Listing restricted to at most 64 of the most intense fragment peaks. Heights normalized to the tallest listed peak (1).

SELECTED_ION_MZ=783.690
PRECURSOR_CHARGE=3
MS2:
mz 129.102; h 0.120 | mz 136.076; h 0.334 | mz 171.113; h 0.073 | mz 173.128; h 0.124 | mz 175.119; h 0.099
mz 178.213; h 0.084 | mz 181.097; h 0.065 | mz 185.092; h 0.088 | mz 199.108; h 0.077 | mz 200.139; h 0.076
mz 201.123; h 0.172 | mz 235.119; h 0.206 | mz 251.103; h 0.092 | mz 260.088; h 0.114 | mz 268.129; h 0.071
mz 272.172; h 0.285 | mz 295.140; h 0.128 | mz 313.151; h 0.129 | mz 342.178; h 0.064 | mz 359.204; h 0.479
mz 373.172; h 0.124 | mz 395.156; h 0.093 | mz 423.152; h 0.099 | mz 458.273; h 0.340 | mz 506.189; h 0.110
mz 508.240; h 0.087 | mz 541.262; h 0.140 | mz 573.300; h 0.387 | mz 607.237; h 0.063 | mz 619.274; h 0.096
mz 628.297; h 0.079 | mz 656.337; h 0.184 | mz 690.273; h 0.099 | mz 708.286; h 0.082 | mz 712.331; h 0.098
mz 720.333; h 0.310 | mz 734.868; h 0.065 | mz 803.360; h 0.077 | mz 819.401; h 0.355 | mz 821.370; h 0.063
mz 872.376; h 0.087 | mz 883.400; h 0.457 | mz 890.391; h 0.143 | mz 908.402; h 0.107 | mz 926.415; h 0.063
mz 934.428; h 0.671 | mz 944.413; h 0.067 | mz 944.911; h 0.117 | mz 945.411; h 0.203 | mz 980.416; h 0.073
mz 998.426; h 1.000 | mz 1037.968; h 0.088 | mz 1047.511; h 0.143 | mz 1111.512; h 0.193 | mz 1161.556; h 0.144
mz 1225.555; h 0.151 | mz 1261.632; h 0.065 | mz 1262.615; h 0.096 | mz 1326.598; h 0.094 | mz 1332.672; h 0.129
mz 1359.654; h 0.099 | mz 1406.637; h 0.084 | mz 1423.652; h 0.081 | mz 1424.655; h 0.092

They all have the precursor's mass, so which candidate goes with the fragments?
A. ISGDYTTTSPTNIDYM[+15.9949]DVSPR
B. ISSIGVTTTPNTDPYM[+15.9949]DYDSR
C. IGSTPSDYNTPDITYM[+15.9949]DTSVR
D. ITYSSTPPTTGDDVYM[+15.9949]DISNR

A

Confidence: 0.99
Assigned peaks: y1+ = 175.12, y2+ = 272.17, y3+ = 359.20, y4+ = 458.27, y5+ = 573.30, y6+ = 720.33, y7+ = 883.40, y8+ = 998.43, y9+ = 1111.51, y10+ = 1225.56, y11+ = 1326.60, y12+ = 1423.65, y12++ = 712.33, b2+ = 201.12, b4+ = 373.17, b9+ = 926.42, y3-NH3+ = 342.18, y6-CH4SO+ = 656.34, y7-CH4SO+ = 819.40, y8-CH4SO+ = 934.43, y8-H2O+ = 980.42, y9-CH4SO+ = 1047.51, y10-CH4SO+ = 1161.56, y11-CH4SO+ = 1262.62, y12-CH4SO+ = 1359.65, y12-NH3+ = 1406.64, b6-H2O+ = 619.27, b8-H2O+ = 821.37, b9-H2O+ = 908.40, a2+ = 173.13, int PT-CO = 171.11, int PT-H2O = 181.10, int SP = 185.09, int PT = 199.11, int SGD = 260.09, int PTN-H2O = 295.14, int PTN = 313.15, int SGDY = 423.15, int PTNID = 541.26, Y immonium = 136.08, y12+ isotope = 1424.66